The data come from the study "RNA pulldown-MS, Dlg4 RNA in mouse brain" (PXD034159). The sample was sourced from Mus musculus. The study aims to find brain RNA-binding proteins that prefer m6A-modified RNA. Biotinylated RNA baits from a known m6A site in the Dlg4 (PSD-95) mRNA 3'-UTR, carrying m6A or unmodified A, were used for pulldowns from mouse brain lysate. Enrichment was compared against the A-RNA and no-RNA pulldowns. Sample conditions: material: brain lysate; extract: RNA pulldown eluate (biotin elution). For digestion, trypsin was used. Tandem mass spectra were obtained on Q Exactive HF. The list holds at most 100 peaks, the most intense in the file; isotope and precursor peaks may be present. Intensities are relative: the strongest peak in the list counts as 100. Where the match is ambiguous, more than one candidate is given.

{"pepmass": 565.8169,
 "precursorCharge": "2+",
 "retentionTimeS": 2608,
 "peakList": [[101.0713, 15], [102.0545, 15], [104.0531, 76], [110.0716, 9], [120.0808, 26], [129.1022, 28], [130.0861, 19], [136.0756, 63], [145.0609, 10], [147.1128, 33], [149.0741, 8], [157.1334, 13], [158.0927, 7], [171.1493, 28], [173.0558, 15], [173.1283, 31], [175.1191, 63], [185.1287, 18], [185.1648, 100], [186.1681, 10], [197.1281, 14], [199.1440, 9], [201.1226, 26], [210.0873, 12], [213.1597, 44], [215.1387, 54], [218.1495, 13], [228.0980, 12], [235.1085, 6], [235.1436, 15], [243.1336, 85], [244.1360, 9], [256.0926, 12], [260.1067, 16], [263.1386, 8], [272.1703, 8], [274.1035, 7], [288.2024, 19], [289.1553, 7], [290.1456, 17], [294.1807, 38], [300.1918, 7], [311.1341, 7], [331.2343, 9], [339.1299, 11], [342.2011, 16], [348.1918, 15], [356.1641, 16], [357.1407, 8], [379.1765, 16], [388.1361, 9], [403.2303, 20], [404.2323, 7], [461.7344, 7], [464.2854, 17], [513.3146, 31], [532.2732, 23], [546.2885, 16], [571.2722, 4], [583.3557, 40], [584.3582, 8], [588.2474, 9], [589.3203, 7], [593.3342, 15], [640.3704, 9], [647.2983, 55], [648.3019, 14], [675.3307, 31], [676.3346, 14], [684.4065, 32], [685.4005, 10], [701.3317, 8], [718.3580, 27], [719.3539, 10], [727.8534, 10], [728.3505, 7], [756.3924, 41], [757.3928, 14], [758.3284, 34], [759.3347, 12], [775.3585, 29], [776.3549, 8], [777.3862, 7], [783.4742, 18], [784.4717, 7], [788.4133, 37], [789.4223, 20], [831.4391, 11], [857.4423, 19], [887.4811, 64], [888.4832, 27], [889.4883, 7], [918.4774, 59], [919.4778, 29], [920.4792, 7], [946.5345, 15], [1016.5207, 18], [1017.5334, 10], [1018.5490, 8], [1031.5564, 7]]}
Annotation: 147.1128 y1, 218.1495 y2, 331.2343 y3, 589.3203 y5, 718.3580 y6, 831.4391 y7, 918.4774 y8, 1031.5564 y9, 213.1597 b2, 300.1918 b3, 129.1022 y1-H2O, 130.0861 y1-NH3, 201.1226 y2-NH3, 701.3317 y6-NH3, 185.1648 a2, 102.0545 E immonium, 186.1681 a2 iso1, 919.4778 y8 iso1, 920.4792 y8 iso2
Top hit: VLSLQ(deam)EEIAK
Confidence: confident
Mods: deamidation on Q5
Error: -3.4 ppm
Matched intensity: 22%
Bond coverage: 8 of 9
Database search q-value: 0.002
Taxon: Mus musculus